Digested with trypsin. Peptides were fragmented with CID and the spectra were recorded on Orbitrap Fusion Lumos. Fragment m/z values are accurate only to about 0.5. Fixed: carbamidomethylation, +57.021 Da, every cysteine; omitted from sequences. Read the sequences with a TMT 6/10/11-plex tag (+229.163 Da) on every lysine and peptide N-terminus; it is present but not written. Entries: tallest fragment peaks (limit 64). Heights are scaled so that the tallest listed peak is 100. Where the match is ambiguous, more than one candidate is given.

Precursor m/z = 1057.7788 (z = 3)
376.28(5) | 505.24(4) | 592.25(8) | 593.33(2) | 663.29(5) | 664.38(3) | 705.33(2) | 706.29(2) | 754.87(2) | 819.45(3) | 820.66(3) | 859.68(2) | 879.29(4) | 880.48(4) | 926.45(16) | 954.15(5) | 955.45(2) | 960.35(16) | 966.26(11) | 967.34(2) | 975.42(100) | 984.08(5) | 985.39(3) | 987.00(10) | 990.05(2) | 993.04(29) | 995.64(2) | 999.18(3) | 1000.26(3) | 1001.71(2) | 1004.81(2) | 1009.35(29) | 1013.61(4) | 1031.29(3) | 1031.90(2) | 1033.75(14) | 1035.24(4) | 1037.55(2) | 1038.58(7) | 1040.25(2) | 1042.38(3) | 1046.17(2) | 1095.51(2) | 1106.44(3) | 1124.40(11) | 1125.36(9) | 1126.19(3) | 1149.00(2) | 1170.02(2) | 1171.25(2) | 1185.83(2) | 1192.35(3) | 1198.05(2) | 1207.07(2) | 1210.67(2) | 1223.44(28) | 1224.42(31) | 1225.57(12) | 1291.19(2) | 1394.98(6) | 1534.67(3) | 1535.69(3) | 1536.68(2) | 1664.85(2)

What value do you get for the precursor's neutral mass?
3170.315 Da, from (m/z − 1.00728) × 3.

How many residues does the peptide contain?
Residue count: 24.

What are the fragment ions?
b9	1223.44
y14(2+)	926.45
b17-98(2+)	1033.75
b8	1124.40
y15-17(2+) or y15-18(2+)	966.26
b8 isotope	1125.36
y3	592.25
y1	376.28
y4	663.29
y2	505.24
y6	879.29
y12(2+)	819.45
b12	1534.67
y4 isotope	664.38
b12 isotope	1535.69
b16-98(2+)	990.05
y3 isotope	593.33

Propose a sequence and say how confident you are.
{"SDNENDGYVPDVEMS(ph)DSESEASEK": "strong, 95%"}